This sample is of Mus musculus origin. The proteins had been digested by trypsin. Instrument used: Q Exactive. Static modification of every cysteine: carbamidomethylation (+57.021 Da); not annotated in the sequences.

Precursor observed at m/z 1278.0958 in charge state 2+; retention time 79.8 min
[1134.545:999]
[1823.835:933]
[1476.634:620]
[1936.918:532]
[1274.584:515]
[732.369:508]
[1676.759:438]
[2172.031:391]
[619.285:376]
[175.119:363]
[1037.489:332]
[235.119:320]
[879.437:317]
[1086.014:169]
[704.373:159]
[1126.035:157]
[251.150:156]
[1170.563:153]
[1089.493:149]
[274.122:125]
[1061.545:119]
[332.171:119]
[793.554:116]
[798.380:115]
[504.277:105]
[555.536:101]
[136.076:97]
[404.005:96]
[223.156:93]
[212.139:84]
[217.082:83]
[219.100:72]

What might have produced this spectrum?
SEAPPHIFSISDNAYQYMLTDR (0.99)

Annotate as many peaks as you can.
  136.076 imm. Y
  175.119 y(1)
  217.082 b(2)
  223.156 int HI-28
  235.119 int PH
  251.150 int HI
  332.171 int PPH
  504.277 y(4)
  619.285 b(6)
  704.373 a(7)
  732.369 b(7)
  798.380 y(6)
  879.437 b(8)
  1037.489 y(17)^2+
  1061.545 b(10)-18
  1086.014 y(18)^2+
  1089.493 y(8)
  1126.035 y(19)-17^2+
  1134.545 y(19)^2+
  1274.584 y(10)
  1476.634 y(12)
  1676.759 y(14)
  1823.835 y(15)
  1936.918 y(16)

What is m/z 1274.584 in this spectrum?
The ion at m/z 1274.584 is y(10), corresponding to the last 10 residues (NAYQYMLTDR), charge 1+.